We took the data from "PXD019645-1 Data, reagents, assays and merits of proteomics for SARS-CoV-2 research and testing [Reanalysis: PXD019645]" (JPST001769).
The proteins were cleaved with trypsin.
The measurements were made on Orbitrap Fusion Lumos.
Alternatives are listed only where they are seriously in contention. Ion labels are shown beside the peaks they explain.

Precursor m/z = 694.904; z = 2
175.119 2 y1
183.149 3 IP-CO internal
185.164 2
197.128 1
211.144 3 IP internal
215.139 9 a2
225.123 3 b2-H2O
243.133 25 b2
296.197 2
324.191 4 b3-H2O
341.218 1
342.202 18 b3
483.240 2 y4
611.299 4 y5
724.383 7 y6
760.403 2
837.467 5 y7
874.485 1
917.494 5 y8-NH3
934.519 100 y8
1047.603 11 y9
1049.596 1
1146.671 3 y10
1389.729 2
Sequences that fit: {"ELVIPLIQNGHR": "99%"}
Elemental formula: C62H105N19O17
Matched intensity: 94%
Precursor neutral mass: 1387.793 Da